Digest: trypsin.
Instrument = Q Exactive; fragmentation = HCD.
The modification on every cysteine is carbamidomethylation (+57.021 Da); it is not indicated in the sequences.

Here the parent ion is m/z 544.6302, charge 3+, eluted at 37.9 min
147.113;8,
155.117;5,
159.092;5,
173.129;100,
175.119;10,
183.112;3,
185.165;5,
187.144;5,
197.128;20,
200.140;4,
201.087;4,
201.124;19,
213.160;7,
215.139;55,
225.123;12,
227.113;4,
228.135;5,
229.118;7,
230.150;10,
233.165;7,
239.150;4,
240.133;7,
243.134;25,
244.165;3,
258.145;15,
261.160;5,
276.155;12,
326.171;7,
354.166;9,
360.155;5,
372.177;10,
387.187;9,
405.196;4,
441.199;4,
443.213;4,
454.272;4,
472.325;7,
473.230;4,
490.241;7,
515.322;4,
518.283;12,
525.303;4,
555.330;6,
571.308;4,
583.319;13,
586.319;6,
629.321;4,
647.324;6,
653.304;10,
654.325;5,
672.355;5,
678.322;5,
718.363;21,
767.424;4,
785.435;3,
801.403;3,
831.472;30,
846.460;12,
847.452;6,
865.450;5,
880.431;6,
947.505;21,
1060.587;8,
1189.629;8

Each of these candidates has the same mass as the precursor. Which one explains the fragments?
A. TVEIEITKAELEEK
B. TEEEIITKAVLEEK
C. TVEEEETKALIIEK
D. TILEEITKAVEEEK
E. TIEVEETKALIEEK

Choose A, TVEIEITKAELEEK. b and y ions matched to peaks: 11 for A, 4 for B, 3 for C, 5 for D and 7 for E.

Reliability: high, 99%
Annotated peaks:
| m/z | ion |
|---|---|
| 173.129 | a2 |
| 215.139 | int IT |
| 243.134 | int EI |
| 947.505 | y8 |
| 718.363 | y6 |
| 197.128 | int IT-H2O |
| 201.124 | b2 |
| 258.145 | y2-H2O |
| 225.123 | int EI-H2O |
| 846.460 | y7 |
| 518.283 | y4 |
| 276.155 | y2 |
| 372.177 | int EIE |
| 230.150 | int TK |
| 387.187 | y3-H2O |
| 354.166 | int EIE-H2O |
| 147.113 | y1 |
| 1189.629 | y10 |
| 1060.587 | y9 |
| 229.118 | int VE |
| 586.319 | y10-H2O 2+ |
| 647.324 | y5 |
| 187.144 | int IT-CO |
| 201.087 | int AE |
| 200.140 | int KA |
| 443.213 | int AELE |
| 405.196 | y3 |
| 183.112 | b2-H2O |